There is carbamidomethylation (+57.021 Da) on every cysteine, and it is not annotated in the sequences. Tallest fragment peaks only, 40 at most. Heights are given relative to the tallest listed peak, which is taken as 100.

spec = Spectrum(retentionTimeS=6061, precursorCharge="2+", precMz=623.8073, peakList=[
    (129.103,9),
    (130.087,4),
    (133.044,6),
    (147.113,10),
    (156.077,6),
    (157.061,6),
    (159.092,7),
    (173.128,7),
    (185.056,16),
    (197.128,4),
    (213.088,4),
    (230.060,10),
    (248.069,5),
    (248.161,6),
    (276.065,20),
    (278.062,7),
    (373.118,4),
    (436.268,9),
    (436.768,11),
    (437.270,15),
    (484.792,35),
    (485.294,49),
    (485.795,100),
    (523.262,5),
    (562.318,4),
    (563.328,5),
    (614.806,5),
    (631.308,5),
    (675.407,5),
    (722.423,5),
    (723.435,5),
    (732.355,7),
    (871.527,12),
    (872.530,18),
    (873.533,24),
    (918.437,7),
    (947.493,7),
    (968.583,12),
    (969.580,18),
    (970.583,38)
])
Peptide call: QSIWTSTISSH - 75%
Assigned peaks:
- 156.077: y1
- 159.092: W immonium
- 614.806: prec-H2O++
- 631.308: y6
- 732.355: y7
- 918.437: y8

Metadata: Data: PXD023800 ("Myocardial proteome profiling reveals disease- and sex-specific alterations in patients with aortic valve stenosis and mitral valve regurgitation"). Species of origin: Homo sapiens. SDS lysis, bead homogenisation, SP3 clean-up, trypsin/LysC digestion, StageTips; pooled peptide reference; nanoLC C18 200-min gradient; Q Exactive HF-X Top20 DDA (reference) or Orbitrap Fusion (individual samples); label-free. Experimental condition: run type: pooled QC; method: Q Exactive HF-X, label-free data-dependent acquisition, unfractionated. The protease used was trypsin. Fragmentation technique: HCD.